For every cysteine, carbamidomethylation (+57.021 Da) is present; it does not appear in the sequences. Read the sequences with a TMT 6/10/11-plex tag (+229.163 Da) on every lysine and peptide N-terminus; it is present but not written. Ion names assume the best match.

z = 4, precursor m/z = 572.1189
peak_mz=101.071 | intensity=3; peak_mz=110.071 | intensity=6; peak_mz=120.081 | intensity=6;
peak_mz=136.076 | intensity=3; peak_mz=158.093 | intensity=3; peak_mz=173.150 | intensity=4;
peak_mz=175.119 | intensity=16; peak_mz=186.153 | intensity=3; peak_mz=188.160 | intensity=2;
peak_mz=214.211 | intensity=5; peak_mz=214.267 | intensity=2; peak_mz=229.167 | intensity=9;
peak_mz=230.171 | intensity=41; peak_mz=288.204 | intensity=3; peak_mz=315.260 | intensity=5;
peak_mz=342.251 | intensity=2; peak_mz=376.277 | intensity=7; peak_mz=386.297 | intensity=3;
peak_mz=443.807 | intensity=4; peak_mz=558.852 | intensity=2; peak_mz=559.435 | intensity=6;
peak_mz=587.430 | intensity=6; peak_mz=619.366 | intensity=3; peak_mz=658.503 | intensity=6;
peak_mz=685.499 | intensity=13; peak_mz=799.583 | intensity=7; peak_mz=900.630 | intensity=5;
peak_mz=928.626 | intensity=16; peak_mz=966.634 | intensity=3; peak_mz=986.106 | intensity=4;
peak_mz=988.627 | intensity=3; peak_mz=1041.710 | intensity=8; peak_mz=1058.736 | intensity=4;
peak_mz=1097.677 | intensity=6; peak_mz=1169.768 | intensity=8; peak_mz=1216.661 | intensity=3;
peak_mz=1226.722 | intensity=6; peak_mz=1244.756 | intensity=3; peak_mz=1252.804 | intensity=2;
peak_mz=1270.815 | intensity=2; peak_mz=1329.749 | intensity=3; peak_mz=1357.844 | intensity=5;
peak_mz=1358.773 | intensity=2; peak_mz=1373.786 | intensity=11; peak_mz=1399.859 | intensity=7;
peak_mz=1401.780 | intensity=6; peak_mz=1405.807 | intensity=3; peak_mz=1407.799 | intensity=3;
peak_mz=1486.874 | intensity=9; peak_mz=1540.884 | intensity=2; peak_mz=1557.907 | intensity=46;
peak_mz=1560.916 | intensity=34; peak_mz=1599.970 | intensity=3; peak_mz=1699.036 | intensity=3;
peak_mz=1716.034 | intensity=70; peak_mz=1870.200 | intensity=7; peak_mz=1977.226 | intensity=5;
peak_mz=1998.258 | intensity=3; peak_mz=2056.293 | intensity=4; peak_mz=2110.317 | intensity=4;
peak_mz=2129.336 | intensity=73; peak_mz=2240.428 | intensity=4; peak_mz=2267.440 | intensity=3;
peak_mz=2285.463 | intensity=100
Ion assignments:
101.071: immonium Q
158.093: y1-NH3+
175.119: y1+
230.171: intact tag
288.204: y2+
443.807: y5++
558.852: y7++
559.435: a1+
587.430: b1+
658.503: a2+
799.583: b3+
900.630: a4+
928.626: b4+
1041.710: b5+
1169.768: b6+
1244.756: y8+
1252.804: b7-H2O+
1270.815: b7+
1357.844: y9+
1399.859: b8+
1486.874: y10+
1599.970: y11+
1699.036: y12+
1870.200: b10+
1998.258: b11+
2285.463: prec+
Possible peptides: {"KVLELQTELKQLR": "99%"}
Calculated mass: 2284.4451 Da; Error: +0.6 ppm; Explained intensity: 43%; Cleavages seen: 11 of 12; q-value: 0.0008; Protein's organism: Homo sapiens; Precursor neutral mass: 2284.446 Da; Order taken from the database: L9-K10

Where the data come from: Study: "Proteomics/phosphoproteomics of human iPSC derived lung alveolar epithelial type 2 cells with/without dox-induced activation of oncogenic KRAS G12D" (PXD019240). Sample source (organism): Homo sapiens. Conditions of this sample: strain: iPSC line with NKX2-1 GFP and SFTPC tdTomato reporters; material: iPSC-derived alveolar epithelial type 2 cells; genotype: doxycycline-inducible KRAS G12D in AAVS1; extract: whole proteome; tmt mix: doxycycline vs vehicle. Cleavage enzyme: trypsin. The mass spectrometer used for acquisition was Q Exactive HF-X. Fragment peaks have been charge-reduced to 1+ wherever their charge could be determined.